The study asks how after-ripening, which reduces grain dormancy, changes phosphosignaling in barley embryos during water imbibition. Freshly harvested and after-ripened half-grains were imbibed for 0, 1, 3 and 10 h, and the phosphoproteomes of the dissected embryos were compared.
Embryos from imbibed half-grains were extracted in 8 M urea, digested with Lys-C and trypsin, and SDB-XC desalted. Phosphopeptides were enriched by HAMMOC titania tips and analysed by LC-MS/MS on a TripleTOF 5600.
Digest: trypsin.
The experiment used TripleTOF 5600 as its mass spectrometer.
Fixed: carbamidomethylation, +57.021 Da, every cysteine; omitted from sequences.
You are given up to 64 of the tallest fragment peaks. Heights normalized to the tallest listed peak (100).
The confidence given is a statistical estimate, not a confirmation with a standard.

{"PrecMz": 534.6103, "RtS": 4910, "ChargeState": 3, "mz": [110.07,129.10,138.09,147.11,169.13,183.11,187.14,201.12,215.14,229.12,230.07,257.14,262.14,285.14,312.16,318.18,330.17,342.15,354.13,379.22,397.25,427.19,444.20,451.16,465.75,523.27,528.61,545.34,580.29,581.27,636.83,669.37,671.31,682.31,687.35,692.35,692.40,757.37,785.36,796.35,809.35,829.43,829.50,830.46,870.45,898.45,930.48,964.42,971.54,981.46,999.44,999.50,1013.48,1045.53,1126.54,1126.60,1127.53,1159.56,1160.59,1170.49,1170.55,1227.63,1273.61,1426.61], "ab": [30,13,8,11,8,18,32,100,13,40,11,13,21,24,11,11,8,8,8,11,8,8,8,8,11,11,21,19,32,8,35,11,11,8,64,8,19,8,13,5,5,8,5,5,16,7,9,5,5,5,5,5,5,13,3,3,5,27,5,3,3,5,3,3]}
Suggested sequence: DLTLNDTHFGLIDK
Probability correct: 99%
Elemental formula: C71H112N18O24; Mass error: -0.4 ppm; Bond coverage: 7 of 13; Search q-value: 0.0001; Observed mass: 1600.809 Da; Stretches of unproven order: D1-L2, D6-H8, F9-I12
Fragment annotation: imm. H (110.07); y1-H2O (129.10); y1 (147.11); a2 (201.12); internal LT (215.14); b2 (229.12); y2 (262.14); b3-H2O (312.16); internal FGL (318.18); y9++ (523.27); precursor-H2O+++ (528.61); y10++ (580.29); y11++ (636.83); y12++ (687.35); y6 (692.40); y9 (1045.53); y10 (1159.56)